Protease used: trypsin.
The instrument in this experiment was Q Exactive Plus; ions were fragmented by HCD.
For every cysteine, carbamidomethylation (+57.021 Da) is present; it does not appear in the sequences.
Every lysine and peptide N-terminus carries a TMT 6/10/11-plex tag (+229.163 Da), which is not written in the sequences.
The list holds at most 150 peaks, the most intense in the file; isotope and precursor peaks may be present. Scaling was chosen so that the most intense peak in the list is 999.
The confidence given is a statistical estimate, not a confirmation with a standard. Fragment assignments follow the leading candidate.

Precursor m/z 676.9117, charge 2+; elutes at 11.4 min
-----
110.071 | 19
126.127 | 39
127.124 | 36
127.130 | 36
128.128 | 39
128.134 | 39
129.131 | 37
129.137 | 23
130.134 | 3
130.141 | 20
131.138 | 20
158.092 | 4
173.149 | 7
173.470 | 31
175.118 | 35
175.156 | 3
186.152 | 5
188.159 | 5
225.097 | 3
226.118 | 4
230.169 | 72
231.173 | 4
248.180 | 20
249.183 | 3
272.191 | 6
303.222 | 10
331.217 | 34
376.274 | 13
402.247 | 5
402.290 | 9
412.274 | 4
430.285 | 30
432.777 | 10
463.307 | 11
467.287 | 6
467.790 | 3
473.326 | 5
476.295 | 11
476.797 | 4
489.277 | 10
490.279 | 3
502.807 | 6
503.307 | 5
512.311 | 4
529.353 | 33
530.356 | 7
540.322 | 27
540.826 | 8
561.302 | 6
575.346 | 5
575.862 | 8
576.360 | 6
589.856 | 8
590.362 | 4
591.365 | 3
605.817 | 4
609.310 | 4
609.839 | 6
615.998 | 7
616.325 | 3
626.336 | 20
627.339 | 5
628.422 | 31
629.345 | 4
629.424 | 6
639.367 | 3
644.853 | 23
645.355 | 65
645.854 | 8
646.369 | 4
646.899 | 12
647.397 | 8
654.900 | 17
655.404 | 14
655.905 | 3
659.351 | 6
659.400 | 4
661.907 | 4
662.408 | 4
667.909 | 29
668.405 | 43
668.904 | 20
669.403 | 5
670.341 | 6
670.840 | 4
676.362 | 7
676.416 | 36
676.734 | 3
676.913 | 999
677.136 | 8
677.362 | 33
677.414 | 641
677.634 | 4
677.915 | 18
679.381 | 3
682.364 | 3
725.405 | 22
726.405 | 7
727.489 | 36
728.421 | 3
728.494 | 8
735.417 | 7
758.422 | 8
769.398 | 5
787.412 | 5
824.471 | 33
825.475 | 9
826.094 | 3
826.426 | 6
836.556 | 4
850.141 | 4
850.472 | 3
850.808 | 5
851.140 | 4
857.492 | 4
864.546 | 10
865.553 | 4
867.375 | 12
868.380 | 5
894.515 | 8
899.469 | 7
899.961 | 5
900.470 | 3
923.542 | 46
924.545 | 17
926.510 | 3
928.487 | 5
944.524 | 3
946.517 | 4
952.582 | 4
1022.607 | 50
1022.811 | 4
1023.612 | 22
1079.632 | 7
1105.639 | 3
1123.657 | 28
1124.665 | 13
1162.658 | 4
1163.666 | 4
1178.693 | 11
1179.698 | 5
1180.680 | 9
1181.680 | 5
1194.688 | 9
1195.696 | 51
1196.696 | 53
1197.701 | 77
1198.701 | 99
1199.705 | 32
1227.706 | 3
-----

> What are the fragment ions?
immonium H 110.071, reporter 126.127, reporter 127.124, reporter 127.130, reporter 128.128, reporter 128.134, reporter 129.131, reporter 129.137, reporter 130.134, reporter 130.141, reporter 131.138, y1-NH3 158.092, y1 175.118, int(HS) 225.097, cleaved tag 230.169, cleaved tag isotope 231.173, a1 303.222, b1 331.217, y4 402.247, a2 402.290, b2-H2O 412.274, b2 430.285, b6++ 432.777, b7-H2O++ 467.287, b7-H2O++ isotope 467.790, b7++ 476.295, b7++ isotope 476.797, y5 489.277, y5 isotope 490.279, b8-H2O++ 502.807, b8-H2O++ isotope 503.307, b3 529.353, b3 isotope 530.356, b9++ 540.322, b9++ isotope 540.826, b10++ 589.856, b10++ isotope 590.362, y6-NH3 609.310, y6 626.336, y6 isotope 627.339, b4 628.422, b4 isotope 629.424, parent-H2O++ 667.909, parent-NH3++ 668.405, parent-NH3++ isotope 668.904, parent-NH3++ 2nd isotope 669.403, parent++ 676.913, parent++ isotope 677.414, parent++ 2nd isotope 677.915, y7 725.405, y7 isotope 726.405, b5 727.489, b5 isotope 728.494, y8 824.471, y8 isotope 825.475, a6 836.556, b6 864.546, b6 isotope 865.553, y9 923.542, y9 isotope 924.545, b8 1022.607, b8 isotope 1023.612, b9 1079.632

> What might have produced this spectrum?
1. TVVVVHSAGVR [99%]

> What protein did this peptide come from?
Beta-glucosidase cel3A (CTHT_0046670, G0S9P9, Chaetomium thermophilum), residues 565 to 575.

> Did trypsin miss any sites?
The peptide contains none.